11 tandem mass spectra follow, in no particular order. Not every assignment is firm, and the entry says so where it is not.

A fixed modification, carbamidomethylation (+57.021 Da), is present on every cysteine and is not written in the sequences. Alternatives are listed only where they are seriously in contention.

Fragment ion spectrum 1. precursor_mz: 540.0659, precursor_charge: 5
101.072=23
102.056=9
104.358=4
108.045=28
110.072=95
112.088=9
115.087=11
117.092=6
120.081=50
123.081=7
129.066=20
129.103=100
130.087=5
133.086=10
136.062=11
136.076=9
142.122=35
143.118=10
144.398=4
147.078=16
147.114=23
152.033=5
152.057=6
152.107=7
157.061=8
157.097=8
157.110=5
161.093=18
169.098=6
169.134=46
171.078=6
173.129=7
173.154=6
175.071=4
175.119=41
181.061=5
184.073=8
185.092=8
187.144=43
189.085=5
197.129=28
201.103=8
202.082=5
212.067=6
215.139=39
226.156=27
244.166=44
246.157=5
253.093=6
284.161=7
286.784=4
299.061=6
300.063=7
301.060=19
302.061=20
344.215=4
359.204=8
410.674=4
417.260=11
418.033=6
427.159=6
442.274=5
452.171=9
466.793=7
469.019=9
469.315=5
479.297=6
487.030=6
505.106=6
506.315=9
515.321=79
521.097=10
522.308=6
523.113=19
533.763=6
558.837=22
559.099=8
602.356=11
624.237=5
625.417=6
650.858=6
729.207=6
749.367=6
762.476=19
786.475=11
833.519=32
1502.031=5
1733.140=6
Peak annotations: no ion series assigned
Potential peptides: unknown

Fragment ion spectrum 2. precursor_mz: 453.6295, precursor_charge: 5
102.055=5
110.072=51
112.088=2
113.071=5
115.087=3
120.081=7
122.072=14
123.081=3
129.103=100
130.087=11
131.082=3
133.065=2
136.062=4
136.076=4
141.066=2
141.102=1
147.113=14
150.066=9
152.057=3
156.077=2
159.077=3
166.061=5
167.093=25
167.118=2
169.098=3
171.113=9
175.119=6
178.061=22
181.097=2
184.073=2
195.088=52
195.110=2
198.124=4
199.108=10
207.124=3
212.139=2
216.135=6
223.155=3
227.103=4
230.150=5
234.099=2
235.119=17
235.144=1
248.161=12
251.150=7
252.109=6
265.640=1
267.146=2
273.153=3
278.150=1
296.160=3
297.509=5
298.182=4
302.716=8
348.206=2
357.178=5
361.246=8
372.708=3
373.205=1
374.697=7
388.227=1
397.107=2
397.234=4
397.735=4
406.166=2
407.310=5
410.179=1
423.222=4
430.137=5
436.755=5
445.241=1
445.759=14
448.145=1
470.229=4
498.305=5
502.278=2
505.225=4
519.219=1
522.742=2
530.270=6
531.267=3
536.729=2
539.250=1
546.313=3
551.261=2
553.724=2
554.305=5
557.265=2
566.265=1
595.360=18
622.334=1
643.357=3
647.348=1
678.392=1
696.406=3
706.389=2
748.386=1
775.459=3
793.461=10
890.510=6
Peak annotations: 102.055 is imm(E), 110.072 is imm(H), 112.088 is imm(R-NH3), 129.103 is y1-H2O, 130.087 is y1-NH3, 131.082 is internal GT-CO, 141.066 is internal GT-H2O, 147.113 is y1, 159.077 is internal GT, 167.093 is a2, 167.118 is internal PP-CO, 171.113 is internal GL, 181.097 is internal PT-H2O, 195.088 is b2, 195.110 is internal PP, 198.124 is internal SK-H2O, 199.108 is internal PT, 207.124 is internal PH-CO, 216.135 is internal SK, 223.155 is internal HL-CO, 227.103 is internal PE, 230.150 is y2-H2O, 234.099 is b3-H2O, 235.119 is internal PH, 248.161 is y2, 251.150 is internal HL, 252.109 is b3, 278.150 is internal PPT-H2O, 296.160 is internal PPT, 297.509 is y8(3+), 298.182 is y5(2+), 348.206 is internal PHL, 361.246 is y3, 374.697 is b8-H3PO4(2+), 388.227 is y7-H2O(2+), 397.234 is y7(2+), 397.735 is y7(2+) iso1, 410.179 is b5, 423.222 is b9-H3PO4(2+), 436.755 is y8-H2O(2+), 445.759 is y8(2+), 498.305 is y4, 530.270 is internal PPTPH, 531.267 is b11-H3PO4(2+), 536.729 is b10(2+), 546.313 is internal PTPHL, 557.265 is b16(3+), 595.360 is y5, 643.357 is internal PPTPHL, 647.348 is internal PTPHLT, 678.392 is y6-H2O, 696.406 is y6, 748.386 is b8-H3PO4, 793.461 is y7, 890.510 is y8
Potential peptides:
1. GHGTGLRS[Phospho]PESSKPPTPHLTK	0.90
Calculated monoisotopic mass: 2263.1110 Da; Stretches of unproven order: G1-H2, T4-G5, L6-E10, S11-K13

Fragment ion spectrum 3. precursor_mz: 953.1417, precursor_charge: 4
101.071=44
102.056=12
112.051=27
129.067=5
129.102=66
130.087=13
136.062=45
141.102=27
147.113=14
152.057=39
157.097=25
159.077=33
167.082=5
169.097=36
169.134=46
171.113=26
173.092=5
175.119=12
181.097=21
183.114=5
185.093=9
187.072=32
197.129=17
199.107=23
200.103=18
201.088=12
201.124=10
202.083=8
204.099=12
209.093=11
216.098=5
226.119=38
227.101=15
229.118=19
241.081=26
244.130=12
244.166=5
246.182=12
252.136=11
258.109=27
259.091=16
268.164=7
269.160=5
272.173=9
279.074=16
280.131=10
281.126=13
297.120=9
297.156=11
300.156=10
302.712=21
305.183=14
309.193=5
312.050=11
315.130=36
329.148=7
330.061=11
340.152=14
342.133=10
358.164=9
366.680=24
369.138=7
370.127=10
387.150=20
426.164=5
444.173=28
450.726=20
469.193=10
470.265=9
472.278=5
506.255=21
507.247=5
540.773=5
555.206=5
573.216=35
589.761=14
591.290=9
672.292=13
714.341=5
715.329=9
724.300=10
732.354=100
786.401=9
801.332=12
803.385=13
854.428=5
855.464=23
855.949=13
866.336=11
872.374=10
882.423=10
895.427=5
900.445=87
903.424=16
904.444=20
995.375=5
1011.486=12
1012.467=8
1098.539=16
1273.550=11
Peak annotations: no ion series assigned
Potential peptides: no reliable match

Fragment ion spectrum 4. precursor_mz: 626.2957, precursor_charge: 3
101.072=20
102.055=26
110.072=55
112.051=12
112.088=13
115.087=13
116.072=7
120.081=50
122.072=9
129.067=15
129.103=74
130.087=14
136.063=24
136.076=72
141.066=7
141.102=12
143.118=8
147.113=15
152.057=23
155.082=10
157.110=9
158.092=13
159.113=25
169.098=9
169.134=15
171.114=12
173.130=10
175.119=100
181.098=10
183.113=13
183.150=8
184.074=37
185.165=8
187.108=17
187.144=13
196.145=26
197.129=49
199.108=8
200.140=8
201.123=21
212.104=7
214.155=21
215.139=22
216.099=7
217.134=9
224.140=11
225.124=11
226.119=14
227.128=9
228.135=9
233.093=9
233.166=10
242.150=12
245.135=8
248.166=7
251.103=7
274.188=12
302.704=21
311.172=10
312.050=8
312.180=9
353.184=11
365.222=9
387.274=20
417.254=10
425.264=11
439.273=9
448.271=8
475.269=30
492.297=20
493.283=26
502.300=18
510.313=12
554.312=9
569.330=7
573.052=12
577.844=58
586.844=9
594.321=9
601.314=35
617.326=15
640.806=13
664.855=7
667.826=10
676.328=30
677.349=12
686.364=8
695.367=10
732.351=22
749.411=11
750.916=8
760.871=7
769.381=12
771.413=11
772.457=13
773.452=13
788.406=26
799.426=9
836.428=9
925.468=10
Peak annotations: 101.072 is a1, 102.055 is imm(E), 110.072 is imm(H), 112.088 is imm(R-NH3), 136.076 is imm(Y), 157.110 is y1-H2O, 158.092 is y1-NH3, 175.119 is y1, 214.155 is a2, 224.140 is b2-H2O, 225.124 is b2-NH3, 242.150 is b2, 311.172 is b3-H2O, 312.180 is y2, 425.264 is y3, 554.312 is y4, 640.806 is y11-H3PO4(2+), 676.328 is y12-H3PO4(2+), 769.381 is y14-H3PO4(2+), 788.406 is y6, 925.468 is y7
Potential peptides:
1. QLSVAS[Phospho]ATNHYAEIHR	0.55
2. QLSVASAT[Phospho]NHYAEIHR	0.45
These differ only in where the modification sits.

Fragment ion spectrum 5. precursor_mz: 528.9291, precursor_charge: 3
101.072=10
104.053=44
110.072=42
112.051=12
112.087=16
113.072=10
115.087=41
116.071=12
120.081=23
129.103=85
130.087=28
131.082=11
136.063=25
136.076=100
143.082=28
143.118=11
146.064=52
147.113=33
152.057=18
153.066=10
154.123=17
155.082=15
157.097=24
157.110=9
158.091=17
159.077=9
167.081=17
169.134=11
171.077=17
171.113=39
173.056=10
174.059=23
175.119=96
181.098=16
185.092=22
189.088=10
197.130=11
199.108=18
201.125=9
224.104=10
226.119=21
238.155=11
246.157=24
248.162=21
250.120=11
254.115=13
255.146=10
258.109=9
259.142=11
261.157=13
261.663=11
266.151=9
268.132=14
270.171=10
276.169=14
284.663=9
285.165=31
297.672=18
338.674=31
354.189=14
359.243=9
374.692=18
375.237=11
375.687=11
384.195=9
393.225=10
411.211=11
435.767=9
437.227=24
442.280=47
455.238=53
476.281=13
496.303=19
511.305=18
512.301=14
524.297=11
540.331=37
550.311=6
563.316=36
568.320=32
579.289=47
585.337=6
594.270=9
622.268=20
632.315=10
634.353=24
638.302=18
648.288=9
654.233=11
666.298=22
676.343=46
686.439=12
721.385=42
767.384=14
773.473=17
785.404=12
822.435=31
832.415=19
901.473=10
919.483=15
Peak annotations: 101.072 is imm(Q), 112.087 is imm(R-NH3), 157.110 is y1-H2O, 158.091 is y1-NH3, 175.119 is y1, 259.142 is y2-NH3, 276.169 is y2, 284.663 is b5-H3PO4(2+), 285.165 is b2, 354.189 is b3-H3PO4, 375.237 is y3, 455.238 is b4-H3PO4, 476.281 is y4, 563.316 is y5, 568.320 is b5-H3PO4, 634.353 is y6, 638.302 is a5, 648.288 is b5-H2O, 666.298 is b5, 721.385 is y7, 822.435 is y8, 901.473 is y9-H2O, 919.483 is y9
Potential peptides:
1. RQS[Phospho]TIPTSASTVTR	0.90
2. RQST[Phospho]IPTSASTVTR	0.05
These differ only in where the modification sits.
Calculated monoisotopic mass: 1583.7668 Da; Stretches of unproven order: R1-Q2, S3-I5

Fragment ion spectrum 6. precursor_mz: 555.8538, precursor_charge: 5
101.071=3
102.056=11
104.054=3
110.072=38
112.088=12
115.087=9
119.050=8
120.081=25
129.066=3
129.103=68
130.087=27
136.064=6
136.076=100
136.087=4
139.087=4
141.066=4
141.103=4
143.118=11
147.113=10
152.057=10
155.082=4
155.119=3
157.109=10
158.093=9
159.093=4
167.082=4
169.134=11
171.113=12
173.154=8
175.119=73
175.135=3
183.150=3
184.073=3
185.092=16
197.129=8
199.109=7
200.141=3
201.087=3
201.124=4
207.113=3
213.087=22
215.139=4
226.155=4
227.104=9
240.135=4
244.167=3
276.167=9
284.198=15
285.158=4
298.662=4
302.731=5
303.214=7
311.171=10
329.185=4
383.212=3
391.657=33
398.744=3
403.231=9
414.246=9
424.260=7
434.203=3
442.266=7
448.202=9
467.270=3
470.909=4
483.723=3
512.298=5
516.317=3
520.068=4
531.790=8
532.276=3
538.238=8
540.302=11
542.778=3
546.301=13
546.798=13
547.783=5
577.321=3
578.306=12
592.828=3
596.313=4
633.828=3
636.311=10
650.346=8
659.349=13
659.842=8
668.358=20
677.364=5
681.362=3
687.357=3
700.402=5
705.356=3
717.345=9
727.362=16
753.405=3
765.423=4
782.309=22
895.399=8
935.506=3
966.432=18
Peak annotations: no ion series assigned
Potential peptides: not identified

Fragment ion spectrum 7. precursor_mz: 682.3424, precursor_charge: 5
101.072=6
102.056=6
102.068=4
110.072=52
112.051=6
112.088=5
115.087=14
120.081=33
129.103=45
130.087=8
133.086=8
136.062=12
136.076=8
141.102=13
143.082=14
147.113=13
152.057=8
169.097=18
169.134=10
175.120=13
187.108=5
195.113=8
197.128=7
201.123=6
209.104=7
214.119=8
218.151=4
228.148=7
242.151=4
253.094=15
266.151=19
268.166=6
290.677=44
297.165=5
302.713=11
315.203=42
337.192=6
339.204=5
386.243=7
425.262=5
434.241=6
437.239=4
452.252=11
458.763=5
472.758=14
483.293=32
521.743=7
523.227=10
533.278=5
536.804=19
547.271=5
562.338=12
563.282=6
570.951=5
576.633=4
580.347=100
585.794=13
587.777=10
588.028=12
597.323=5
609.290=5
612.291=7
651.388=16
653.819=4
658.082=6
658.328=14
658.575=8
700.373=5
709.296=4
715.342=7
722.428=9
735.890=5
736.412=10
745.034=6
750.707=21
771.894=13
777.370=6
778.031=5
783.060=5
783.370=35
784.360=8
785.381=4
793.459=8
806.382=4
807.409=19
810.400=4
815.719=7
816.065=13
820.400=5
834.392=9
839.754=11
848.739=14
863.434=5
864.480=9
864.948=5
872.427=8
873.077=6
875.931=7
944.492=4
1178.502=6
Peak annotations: 101.072 is imm(Q), 102.056 is imm(E), 110.072 is imm(H), 112.088 is imm(R-NH3), 115.087 is internal AA-CO, 129.103 is y1-H2O, 130.087 is y1-NH3, 141.102 is internal AP-CO, 143.082 is internal AA, 147.113 is y1, 169.097 is internal AP, 169.134 is internal PV-CO, 195.113 is internal PP, 197.128 is internal PV, 201.123 is y2-NH3, 209.104 is internal HA, 214.119 is internal AAA, 218.151 is y2, 228.148 is b2, 242.151 is y5(2+), 253.094 is internal DH, 266.151 is internal APP, 268.166 is internal PVA, 290.677 is y6(2+), 297.165 is b3-H3PO4, 315.203 is y3, 337.192 is internal AAPP, 339.204 is internal PVAA, 386.243 is y4, 425.262 is b4-H3PO4, 434.241 is internal PPAPA, 437.239 is b8-H3PO4(2+), 472.758 is b9-H3PO4(2+), 483.293 is y5, 521.743 is b9(2+), 536.804 is b10-H3PO4(2+), 547.271 is b15(3+), 570.951 is b16(3+), 580.347 is y6, 585.794 is b10(2+), 609.290 is b17(3+), 651.388 is y7, 700.373 is b13-H3PO4(2+), 722.428 is y8, 735.890 is b14-H3PO4(2+), 736.412 is b7-H3PO4, 745.034 is b21(3+), 783.370 is b22(3+), 793.459 is y9, 815.719 is b23(3+), 816.065 is b23(3+) iso1, 820.400 is b15(2+), 834.392 is b7, 848.739 is b24(3+), 864.480 is y10, 872.427 is b25(3+), 944.492 is b9-H3PO4
Potential peptides:
1. RAS[Phospho]KPVDHAKPTEAAADAAQHDPVAAAAPPAPAK	0.99
Calculated monoisotopic mass: 3406.6783 Da; Stretches of unproven order: R1-A2, S3-D7, H8-A9, P11-A15, A18-H21

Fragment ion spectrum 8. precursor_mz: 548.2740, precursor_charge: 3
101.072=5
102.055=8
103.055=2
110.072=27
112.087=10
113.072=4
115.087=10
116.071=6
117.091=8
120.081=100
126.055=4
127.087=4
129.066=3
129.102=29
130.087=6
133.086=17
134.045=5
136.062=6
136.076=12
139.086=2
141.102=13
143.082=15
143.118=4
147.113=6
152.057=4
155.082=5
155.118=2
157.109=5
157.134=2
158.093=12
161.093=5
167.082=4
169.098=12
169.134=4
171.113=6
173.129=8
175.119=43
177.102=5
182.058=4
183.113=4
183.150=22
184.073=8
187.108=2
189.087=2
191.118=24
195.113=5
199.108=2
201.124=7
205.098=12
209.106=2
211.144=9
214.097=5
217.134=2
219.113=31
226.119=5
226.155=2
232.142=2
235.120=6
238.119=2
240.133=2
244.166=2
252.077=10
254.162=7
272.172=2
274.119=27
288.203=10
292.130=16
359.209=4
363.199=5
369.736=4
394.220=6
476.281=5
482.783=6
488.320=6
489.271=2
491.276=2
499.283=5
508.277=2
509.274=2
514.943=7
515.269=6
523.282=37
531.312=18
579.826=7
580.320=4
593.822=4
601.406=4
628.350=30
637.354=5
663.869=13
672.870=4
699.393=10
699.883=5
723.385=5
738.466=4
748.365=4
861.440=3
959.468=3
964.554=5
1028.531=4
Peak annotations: 112.087 is imm(R-NH3), 120.081 is imm(F), 157.109 is y1-H2O, 158.093 is y1-NH3, 175.119 is y1, 191.118 is a2, 219.113 is b2, 240.133 is internal AAP, 274.119 is internal SFG-H2O, 292.130 is internal SFG, 489.271 is y5, 523.282 is y10-H3PO4(2+), 579.826 is y11-H3PO4(2+), 580.320 is y11-H3PO4(2+) iso1, 628.350 is y12-H3PO4(2+), 663.869 is y13-H3PO4(2+), 699.393 is y14-H3PO4(2+), 699.883 is y14-H3PO4(2+) iso1, 723.385 is y7, 748.365 is y14(2+), 861.440 is y8-H2O
Potential peptides:
1. FAAPLPS[Phospho]RSFGASVR	0.80
2. FAAPLPSRS[Phospho]FGASVR	0.15
These differ only in where the modification sits.

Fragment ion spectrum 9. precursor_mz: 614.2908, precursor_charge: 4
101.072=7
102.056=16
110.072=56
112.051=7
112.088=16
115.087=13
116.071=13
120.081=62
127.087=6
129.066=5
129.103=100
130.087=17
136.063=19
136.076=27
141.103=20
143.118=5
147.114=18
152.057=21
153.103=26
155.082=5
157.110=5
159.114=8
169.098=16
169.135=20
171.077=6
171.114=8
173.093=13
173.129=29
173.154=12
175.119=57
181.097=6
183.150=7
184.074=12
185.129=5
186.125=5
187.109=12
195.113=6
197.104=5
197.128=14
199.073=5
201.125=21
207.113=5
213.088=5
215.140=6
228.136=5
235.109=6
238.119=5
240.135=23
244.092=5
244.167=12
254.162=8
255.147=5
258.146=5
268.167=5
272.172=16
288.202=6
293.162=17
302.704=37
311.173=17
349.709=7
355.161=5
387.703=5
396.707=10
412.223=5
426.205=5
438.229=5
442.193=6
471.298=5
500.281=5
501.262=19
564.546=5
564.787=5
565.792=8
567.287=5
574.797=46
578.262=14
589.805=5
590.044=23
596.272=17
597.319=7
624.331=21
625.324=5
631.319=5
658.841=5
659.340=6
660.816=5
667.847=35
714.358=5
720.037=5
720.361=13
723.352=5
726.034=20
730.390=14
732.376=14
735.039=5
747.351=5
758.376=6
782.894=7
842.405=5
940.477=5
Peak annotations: 102.056 is imm(E), 112.088 is imm(R-NH3), 120.081 is imm(F), 157.110 is y1-H2O, 175.119 is y1, 181.097 is b2-H3PO4, 254.162 is y2-H2O, 255.147 is y2-NH3, 272.172 is y2, 349.709 is y6(2+), 396.707 is b7-H3PO4(2+), 501.262 is y9(2+), 565.792 is y10-H2O(2+), 574.797 is y10(2+), 589.805 is precursor-H3PO4(4+), 624.331 is y11(2+), 658.841 is y12-H2O(2+), 659.340 is y12-NH3(2+), 667.847 is y12(2+), 726.034 is y19(3+), 732.376 is y13(2+), 782.894 is y14(2+)
Potential peptides:
1. T[Phospho]PPRDKDTESVFSSEGVNRPR	0.95
Calculated monoisotopic mass: 2453.1336 Da; Stretches of unproven order: T1-P2, P3-D7, S13-E15, G16-R19

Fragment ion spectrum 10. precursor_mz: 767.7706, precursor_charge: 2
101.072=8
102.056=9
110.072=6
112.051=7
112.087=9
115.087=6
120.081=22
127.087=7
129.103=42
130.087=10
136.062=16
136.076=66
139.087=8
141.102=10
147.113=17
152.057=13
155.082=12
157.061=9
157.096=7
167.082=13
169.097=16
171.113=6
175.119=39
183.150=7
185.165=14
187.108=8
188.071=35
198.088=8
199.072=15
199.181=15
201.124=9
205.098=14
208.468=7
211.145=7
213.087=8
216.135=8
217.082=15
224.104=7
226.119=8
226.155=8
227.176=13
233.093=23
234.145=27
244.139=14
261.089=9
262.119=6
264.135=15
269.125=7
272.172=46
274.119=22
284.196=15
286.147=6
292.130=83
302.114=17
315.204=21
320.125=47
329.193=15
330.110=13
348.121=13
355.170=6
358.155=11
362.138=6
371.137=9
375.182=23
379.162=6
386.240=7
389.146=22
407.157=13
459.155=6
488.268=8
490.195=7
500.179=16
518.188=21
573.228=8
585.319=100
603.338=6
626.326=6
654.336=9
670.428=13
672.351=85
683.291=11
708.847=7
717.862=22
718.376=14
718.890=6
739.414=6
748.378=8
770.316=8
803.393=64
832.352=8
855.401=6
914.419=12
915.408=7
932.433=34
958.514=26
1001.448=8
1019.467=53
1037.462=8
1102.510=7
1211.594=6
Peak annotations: 102.056 is imm(E), 112.087 is imm(R-NH3), 136.076 is imm(Y), 157.061 is b2-H3PO4, 175.119 is y1, 244.139 is y2-H3PO4, 320.125 is b3-H3PO4, 330.110 is internal SEM-H2O, 348.121 is internal SEM, 375.182 is y3-H3PO4, 407.157 is b4-H3PO4, 488.268 is y4-H3PO4, 585.319 is y5-H3PO4, 672.351 is y6-H3PO4, 683.291 is y5, 770.316 is y6, 803.393 is y7-H3PO4, 932.433 is y8-H3PO4, 1019.467 is y9-H3PO4
Potential peptides:
1. SS[Phospho]YSEMSPLMS[Phospho]R	0.55
2. S[Phospho]SYSEMSPLMS[Phospho]R	0.45
These differ only in where the modification sits.

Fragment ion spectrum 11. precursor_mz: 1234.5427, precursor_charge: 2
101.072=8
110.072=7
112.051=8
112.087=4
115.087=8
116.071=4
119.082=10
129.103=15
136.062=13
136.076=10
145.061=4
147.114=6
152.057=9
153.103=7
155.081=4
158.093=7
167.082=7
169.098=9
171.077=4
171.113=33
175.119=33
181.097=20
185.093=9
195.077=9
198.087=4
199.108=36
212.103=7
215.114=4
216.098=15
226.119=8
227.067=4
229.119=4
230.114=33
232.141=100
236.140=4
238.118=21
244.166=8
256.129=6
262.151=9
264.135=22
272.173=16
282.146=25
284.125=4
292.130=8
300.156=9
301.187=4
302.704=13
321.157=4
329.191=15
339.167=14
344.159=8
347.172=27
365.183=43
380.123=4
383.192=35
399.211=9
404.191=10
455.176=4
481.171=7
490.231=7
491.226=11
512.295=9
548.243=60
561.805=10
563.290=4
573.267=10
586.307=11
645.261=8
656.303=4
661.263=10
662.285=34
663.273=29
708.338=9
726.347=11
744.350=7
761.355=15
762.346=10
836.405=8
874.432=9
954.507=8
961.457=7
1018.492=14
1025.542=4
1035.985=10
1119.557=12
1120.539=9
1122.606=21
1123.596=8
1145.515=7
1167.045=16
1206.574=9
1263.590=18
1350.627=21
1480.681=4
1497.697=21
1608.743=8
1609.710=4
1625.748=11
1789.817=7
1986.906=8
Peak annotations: no ion series assigned
Potential peptides: no confident match

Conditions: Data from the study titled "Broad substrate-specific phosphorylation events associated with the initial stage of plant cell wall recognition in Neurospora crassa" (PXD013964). Taxonomy: Neurospora crassa. MS instrument: Q Exactive.